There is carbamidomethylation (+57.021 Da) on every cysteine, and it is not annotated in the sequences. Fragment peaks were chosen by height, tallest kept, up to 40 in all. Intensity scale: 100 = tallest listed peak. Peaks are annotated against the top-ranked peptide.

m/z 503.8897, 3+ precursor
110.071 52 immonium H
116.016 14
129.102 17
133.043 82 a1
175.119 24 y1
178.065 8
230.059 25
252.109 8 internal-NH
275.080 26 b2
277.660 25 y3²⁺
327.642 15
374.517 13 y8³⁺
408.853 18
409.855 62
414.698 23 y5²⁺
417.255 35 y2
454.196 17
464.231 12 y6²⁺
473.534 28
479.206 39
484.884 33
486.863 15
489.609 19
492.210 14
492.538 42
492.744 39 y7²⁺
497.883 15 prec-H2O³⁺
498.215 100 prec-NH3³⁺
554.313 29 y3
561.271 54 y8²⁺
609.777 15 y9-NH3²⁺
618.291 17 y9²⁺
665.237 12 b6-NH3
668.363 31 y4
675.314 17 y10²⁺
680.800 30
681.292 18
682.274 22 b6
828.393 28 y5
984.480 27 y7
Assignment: CNNHGVCNHK[GG]R, almost certain
Modifications: a diglycine remnant of ubiquitin on K10
Formula: C57H92N26O19S2
Bonds covered: 10 of 10
Protein: Disintegrin and metalloproteinase domain-containing protein 8 (Adam8, Q05910)
Neutral mass: 1508.647 Da
Residues the ladder does not order: none

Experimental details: Organism(s): Mus musculus. Conditions of this sample: material: macrophages; treatment: interleukin-4; extract: K-ε-GG ubiquitin remnant peptide enrichment. Proteins were cut into peptides with trypsin. Mass spectrometer: Q Exactive. Fragmentation method: HCD.